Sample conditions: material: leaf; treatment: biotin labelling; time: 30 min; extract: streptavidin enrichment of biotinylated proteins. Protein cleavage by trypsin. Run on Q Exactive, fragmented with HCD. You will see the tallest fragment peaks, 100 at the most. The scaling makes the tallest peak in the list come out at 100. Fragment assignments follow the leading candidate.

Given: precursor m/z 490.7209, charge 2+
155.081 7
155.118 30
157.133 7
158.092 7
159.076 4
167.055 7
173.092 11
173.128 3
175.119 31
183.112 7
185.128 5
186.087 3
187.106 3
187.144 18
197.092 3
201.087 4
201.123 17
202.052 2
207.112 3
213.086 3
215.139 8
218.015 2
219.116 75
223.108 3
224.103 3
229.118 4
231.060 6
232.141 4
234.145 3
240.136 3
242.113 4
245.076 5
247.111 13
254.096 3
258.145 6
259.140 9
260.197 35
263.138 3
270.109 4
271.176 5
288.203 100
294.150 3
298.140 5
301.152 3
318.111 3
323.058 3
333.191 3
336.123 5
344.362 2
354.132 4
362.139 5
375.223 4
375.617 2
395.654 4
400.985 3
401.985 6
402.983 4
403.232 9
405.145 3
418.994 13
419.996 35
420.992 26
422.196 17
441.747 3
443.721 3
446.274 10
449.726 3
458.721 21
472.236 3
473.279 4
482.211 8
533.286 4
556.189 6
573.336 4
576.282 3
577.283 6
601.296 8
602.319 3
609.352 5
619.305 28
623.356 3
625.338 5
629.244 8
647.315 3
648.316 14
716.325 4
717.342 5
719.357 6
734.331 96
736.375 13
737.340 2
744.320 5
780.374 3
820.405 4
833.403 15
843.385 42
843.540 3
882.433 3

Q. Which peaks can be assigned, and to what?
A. 158.092 y1-NH3, 175.119 y1, 183.112 b2-CH4SO, 201.123 int. DL-CO, 219.116 a2, 229.118 int. DL, 245.076 int. DE, 247.111 b2, 271.176 y2-NH3, 288.203 y2, 298.140 b3-CH4SO, 301.152 y5-H2O²⁺, 362.139 b3, 403.232 y3, 458.721 p-CH4SO²⁺, 482.211 p-NH3²⁺, 601.296 y5-H2O, 619.305 y5, 629.244 b6-CH4SO, 716.325 y6-H2O, 734.331 y6, 833.403 y7

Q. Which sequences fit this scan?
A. M[Oxidation]VDESDLR
Conf.: 0.99
Runners-up: none close